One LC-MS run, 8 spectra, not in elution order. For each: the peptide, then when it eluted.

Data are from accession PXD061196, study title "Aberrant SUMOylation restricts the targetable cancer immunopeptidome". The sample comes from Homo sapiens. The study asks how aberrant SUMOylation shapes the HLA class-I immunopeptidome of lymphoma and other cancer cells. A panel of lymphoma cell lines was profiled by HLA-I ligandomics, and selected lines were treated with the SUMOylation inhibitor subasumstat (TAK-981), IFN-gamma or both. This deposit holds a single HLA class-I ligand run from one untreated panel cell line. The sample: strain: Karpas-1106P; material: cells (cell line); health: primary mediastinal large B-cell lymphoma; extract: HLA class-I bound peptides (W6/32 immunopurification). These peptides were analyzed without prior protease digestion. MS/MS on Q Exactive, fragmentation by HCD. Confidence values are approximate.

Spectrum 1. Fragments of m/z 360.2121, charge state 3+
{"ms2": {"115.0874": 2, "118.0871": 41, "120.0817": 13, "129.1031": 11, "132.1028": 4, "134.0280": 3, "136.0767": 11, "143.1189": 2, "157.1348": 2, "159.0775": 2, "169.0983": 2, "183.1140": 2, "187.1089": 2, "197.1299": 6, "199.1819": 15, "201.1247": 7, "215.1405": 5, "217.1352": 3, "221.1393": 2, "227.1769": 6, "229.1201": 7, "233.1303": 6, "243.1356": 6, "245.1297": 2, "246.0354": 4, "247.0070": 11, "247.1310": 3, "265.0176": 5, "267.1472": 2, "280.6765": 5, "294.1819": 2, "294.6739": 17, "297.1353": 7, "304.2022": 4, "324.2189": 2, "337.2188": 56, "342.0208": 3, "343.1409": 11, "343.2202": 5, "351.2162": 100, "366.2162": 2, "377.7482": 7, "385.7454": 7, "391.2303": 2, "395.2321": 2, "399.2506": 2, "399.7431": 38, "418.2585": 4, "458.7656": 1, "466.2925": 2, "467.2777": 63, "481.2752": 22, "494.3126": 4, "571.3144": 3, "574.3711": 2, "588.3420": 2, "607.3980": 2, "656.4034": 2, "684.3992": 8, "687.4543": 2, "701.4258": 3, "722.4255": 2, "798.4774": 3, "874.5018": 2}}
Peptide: RARGFLPYV
Estimated probability: 99%
Fragment assignments:
y1 118.0871
imm(F) 120.0817
imm(Y) 136.0767
b4(2+) 221.1393
b5(2+) 294.6739
b6(2+) 351.2162
b7-NH3(2+) 391.2303
b7(2+) 399.7431
b8(2+) 481.2752
b5-NH3 571.3144
b5 588.3420
b6-NH3 684.3992
b6 701.4258
b7 798.4774
Recorded at 41.6 min

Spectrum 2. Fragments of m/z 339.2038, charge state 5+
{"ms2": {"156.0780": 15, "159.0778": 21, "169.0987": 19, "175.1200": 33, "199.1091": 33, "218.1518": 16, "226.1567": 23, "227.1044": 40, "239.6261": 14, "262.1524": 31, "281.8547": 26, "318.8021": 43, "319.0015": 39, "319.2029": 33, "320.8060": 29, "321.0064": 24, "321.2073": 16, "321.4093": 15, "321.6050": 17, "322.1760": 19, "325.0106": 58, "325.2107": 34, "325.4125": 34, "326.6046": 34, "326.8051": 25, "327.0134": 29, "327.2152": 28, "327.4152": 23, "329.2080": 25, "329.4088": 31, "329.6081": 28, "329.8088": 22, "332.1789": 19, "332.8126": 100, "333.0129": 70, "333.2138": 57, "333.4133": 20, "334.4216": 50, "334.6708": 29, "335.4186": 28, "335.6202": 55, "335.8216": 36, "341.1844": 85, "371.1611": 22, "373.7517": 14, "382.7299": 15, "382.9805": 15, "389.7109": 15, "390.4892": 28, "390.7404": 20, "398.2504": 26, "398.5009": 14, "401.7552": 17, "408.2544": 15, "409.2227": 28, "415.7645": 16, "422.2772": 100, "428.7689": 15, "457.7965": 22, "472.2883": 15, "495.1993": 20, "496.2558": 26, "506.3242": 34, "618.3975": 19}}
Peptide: PEPAKSAPAPKKGSKKA
Estimated probability: 99%
Fragment assignments:
a2 199.1091
y2 218.1518
b2 227.1044
b5(2+) 262.1524
y8(3+) 281.8547
b7-H2O(2+) 332.1789
b7(2+) 341.1844
y7(2+) 373.7517
b8(2+) 389.7109
y8(2+) 422.2772
y9(2+) 457.7965
y5-H2O 472.2883
y10(2+) 506.3242
y6 618.3975
Recorded at 6.7 min

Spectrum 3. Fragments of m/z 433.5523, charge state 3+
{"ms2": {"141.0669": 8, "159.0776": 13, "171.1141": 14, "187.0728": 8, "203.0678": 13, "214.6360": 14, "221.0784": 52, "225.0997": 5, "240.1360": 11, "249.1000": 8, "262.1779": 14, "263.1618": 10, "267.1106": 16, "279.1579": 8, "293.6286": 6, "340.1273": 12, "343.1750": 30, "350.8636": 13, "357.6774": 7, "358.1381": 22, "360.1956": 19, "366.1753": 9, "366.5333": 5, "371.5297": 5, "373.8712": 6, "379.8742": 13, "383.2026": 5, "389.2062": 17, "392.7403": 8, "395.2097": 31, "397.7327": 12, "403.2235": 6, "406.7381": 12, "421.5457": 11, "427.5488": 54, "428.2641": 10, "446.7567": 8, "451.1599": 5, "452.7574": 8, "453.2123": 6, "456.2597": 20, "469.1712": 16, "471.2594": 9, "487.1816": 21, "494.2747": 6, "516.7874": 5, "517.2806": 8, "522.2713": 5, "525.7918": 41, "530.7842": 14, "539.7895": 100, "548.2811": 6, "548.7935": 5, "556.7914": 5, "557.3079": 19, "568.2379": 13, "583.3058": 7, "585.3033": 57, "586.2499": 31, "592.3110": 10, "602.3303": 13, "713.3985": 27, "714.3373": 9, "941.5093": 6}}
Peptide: GERIEKVEHSD
Estimated probability: 99%
Fragment assignments:
a2 159.0776
b2 187.0728
y2-H2O 203.0678
y2 221.0784
internal HS 225.0997
internal EH-H2O 249.1000
internal EH 267.1106
y5(2+) 293.6286
y3-H2O 340.1273
b3 343.1750
y6(2+) 357.6774
y3 358.1381
y9(3+) 371.5297
b7-H2O(2+) 397.7327
b7(2+) 406.7381
precursor-H2O(3+) 427.5488
a4 428.2641
internal VEHS 453.2123
b4 456.2597
y4-H2O 469.1712
b8(2+) 471.2594
y4 487.1816
internal KVEH 494.2747
b9-H2O(2+) 530.7842
b9(2+) 539.7895
y9-NH3(2+) 548.2811
y9(2+) 556.7914
a5 557.3079
y5-H2O 568.2379
b10(2+) 583.3058
b5 585.3033
y5 586.2499
b6 713.3985
b8 941.5093
Recorded at 10.3 min

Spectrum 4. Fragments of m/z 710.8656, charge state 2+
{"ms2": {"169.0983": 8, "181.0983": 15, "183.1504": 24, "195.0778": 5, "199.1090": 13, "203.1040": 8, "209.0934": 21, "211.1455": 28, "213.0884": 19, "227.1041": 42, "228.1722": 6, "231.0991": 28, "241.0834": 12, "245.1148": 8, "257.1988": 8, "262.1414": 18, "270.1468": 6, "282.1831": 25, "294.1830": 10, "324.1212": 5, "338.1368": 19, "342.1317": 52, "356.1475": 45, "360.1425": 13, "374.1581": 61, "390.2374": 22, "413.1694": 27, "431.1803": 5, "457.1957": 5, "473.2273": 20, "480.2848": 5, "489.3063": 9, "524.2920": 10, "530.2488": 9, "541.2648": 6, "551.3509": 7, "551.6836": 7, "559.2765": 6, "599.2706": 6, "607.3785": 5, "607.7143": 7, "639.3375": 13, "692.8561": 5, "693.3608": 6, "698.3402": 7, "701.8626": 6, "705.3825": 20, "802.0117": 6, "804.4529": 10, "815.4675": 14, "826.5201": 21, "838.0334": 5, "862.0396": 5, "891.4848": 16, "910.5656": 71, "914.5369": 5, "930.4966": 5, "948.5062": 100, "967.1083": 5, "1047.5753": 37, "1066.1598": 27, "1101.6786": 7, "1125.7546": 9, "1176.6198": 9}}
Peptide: [Acetyl]-TTEVGSVSEVKKD
Estimated probability: 99%
Fragment assignments:
internal TE-CO 203.1040
internal TE-H2O 213.0884
b2-H2O 227.1041
internal VK 228.1722
internal TE 231.0991
b2 245.1148
internal KK 257.1988
y2 262.1414
b3-H2O 356.1475
b3 374.1581
y3 390.2374
b4 473.2273
y4 489.3063
y10(2+) 524.2920
b5 530.2488
b6-H2O 599.2706
y12(2+) 639.3375
b7-H2O 698.3402
precursor-H2O(2+) 701.8626
y6 705.3825
y7 804.4529
y8 891.4848
y9-H2O 930.4966
y9 948.5062
y10 1047.5753
y11 1176.6198
Recorded at 25.0 min

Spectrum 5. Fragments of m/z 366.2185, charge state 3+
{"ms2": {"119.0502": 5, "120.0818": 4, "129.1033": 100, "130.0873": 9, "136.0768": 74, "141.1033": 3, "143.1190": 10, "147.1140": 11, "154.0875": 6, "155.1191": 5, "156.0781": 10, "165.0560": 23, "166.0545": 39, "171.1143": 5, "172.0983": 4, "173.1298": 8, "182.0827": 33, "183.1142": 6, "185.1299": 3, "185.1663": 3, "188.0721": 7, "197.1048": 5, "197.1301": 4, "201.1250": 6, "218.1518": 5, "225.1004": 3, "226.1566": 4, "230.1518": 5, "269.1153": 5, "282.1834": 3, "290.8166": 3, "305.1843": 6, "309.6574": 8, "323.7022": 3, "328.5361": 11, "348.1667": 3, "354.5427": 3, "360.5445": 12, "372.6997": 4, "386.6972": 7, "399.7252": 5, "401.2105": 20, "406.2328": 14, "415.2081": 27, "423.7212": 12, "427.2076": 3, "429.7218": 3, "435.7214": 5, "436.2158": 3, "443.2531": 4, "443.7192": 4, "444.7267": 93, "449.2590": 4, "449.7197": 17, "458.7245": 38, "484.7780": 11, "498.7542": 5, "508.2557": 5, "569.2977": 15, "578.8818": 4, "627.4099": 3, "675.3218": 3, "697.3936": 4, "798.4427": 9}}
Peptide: KAVTKYTSAK
Estimated probability: 99%
Fragment assignments:
y1-H2O 129.1033
y1-NH3 130.0873
imm(Y) 136.0768
b3-H2O(2+) 141.1033
y1 147.1140
b2-NH3 183.1142
y2-NH3 201.1250
y2 218.1518
b3-NH3 282.1834
y3 305.1843
precursor-NH3(3+) 360.5445
y7(2+) 399.7252
y4 406.2328
y8(2+) 449.2590
y9(2+) 484.7780
y5 569.2977
y6 697.3936
y7 798.4427
Recorded at 7.6 min

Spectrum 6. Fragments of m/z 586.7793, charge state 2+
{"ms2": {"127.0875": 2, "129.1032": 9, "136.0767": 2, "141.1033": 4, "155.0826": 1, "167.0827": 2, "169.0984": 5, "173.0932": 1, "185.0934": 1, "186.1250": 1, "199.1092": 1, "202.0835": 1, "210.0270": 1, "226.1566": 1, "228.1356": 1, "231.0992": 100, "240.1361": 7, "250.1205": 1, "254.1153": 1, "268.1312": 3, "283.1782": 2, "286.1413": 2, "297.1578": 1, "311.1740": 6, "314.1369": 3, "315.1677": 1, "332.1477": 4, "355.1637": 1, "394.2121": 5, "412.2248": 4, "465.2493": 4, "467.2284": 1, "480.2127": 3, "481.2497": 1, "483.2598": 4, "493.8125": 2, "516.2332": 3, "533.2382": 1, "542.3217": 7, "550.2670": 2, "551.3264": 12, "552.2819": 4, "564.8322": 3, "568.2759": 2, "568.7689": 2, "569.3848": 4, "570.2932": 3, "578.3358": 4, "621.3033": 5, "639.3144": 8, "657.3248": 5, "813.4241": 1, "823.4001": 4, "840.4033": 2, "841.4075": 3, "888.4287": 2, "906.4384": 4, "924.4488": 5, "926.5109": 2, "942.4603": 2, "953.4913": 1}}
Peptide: PAAATASSPSTPD
Estimated probability: 99%
Fragment assignments:
a2 141.1033
internal AT-H2O 155.0826
internal SP-H2O 167.0827
b2 169.0984
internal AT 173.0932
internal SP 185.0934
internal TP 199.1092
y2 231.0992
b3 240.1361
internal PST-H2O 268.1312
a4 283.1782
internal PST 286.1413
b4 311.1740
y3-H2O 314.1369
internal AAAT 315.1677
y3 332.1477
b5-H2O 394.2121
b5 412.2248
b6-H2O 465.2493
b6 483.2598
y5 516.2332
b7-H2O 552.2819
b7 570.2932
b8-H2O 639.3144
b8 657.3248
b10-H2O 823.4001
b10 841.4075
b11-H2O 924.4488
b11 942.4603
Recorded at 15.9 min

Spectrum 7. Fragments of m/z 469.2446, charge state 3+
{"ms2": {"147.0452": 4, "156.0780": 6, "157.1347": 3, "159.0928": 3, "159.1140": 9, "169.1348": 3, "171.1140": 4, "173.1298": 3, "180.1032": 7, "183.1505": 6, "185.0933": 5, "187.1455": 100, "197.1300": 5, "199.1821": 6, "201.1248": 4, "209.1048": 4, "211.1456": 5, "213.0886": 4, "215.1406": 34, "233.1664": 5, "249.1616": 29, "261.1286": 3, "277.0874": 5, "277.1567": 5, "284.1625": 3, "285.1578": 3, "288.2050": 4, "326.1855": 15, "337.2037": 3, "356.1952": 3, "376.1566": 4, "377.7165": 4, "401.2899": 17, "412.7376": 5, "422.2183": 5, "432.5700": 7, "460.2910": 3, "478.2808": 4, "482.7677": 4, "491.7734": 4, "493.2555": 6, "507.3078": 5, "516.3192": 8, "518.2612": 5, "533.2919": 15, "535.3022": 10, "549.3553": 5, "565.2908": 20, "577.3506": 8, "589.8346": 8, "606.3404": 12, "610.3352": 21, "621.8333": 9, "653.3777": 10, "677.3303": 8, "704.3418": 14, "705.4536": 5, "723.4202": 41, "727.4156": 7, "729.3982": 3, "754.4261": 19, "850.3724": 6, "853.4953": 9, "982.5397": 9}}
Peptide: YLM[Oxidation]EVTHDLRL
Estimated probability: 99%
Fragment assignments:
a2 249.1616
b2 277.1567
y2 288.2050
internal M[Oxidation]EV 376.1566
y6(2+) 377.7165
y3 401.2899
y8-H2O(2+) 482.7677
y8(2+) 491.7734
y4 516.3192
y9-CH4SO(2+) 533.2919
y9(2+) 565.2908
y10-CH4SO(2+) 589.8346
y10(2+) 621.8333
y5 653.3777
y6 754.4261
y7 853.4953
y8 982.5397
Recorded at 41.7 min

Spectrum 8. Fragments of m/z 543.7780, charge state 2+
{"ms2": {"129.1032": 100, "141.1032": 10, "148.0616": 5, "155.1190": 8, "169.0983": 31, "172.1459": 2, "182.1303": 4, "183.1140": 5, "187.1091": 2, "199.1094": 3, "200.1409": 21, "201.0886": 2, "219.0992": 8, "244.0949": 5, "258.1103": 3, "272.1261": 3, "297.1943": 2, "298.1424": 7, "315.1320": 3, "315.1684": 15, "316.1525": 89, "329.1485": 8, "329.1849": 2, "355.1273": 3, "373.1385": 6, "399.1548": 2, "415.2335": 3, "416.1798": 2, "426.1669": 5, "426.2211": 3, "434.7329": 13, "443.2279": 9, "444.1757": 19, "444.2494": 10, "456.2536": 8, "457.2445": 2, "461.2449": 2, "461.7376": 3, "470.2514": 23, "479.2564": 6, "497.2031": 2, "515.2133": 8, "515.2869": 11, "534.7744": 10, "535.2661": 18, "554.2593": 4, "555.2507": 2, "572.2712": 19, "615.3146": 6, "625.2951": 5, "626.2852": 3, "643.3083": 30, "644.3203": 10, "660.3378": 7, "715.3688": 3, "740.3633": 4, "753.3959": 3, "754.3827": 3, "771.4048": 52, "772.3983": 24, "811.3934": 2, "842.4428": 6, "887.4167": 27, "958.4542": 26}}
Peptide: KADGAEAKPAE
Estimated probability: 99%
Fragment assignments:
internal PA-CO 141.1032
y1 148.0616
internal PA 169.0983
a2 172.1459
b2-H2O 182.1303
b2-NH3 183.1140
b2 200.1409
y2-H2O 201.0886
y2 219.0992
internal ADG 244.0949
internal GAE 258.1103
internal AEA 272.1261
internal AKP 297.1943
b3-NH3 298.1424
internal ADGA 315.1320
b3 315.1684
y3 316.1525
internal GAEA 329.1485
internal EAK 329.1849
internal DGAE 373.1385
a5 415.2335
b9-NH3(2+) 426.2211
b9(2+) 434.7329
b5 443.2279
y4 444.2494
b10-H2O(2+) 461.2449
b10-NH3(2+) 461.7376
b10(2+) 470.2514
y5 515.2869
precursor-H2O(2+) 534.7744
precursor-NH3(2+) 535.2661
b6-H2O 554.2593
b6-NH3 555.2507
b6 572.2712
a7 615.3146
b7-H2O 625.2951
b7-NH3 626.2852
b7 643.3083
y7 715.3688
b8-H2O 753.3959
b8-NH3 754.3827
b8 771.4048
y9 887.4167
y10 958.4542
Recorded at 7.5 min